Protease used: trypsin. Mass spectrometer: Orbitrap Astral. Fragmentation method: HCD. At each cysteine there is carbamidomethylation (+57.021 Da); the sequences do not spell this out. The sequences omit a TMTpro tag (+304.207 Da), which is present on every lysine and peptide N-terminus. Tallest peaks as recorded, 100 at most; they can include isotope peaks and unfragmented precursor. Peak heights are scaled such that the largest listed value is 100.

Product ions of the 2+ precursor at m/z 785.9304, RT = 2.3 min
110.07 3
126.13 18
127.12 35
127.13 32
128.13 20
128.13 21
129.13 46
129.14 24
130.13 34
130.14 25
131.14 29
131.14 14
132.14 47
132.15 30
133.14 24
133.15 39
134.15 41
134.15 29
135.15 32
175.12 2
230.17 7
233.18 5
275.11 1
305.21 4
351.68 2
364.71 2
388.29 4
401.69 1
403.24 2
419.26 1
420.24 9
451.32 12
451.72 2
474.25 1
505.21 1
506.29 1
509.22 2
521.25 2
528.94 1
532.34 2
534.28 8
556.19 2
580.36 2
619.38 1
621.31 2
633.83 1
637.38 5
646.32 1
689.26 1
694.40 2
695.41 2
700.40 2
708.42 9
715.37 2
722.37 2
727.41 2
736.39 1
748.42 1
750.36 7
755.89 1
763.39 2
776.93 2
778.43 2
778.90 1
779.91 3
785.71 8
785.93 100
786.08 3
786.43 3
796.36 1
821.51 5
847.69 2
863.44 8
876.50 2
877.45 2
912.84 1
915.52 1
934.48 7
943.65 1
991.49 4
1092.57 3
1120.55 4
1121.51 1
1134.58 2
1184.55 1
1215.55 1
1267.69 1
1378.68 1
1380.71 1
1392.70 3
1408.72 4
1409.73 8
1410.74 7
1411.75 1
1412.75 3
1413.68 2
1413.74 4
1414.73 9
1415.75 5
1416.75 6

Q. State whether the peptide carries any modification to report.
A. The answer is no.

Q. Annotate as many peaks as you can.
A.
y1: 451.32
y2: 580.36
y3: 637.38
y4: 708.42
y5: 821.51
b1: 420.24
b2: 534.28
b3: 621.31
b4: 750.36
b5: 863.44
b6: 934.48
b7: 991.49
b8: 1120.55
y3-H2O: 619.38
y8-NH3: 1134.58
a2: 506.29
precursor-H2O++: 776.93
precursor++: 785.93
intact tag: 305.21
tag reporter: 126.13
tag reporter: 127.12
tag reporter: 127.13
tag reporter: 128.13
tag reporter: 128.13
tag reporter: 129.13
tag reporter: 129.14
tag reporter: 130.13
tag reporter: 130.14
tag reporter: 131.14
tag reporter: 131.14
tag reporter: 132.14
tag reporter: 132.15
tag reporter: 133.14
tag reporter: 133.15
tag reporter: 134.15
tag reporter: 134.15
tag reporter: 135.15
precursor++ isotope: 786.43

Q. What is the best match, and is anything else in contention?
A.
1. DNSEIAGEK (almost certain, 99%)

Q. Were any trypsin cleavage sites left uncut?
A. No site was missed.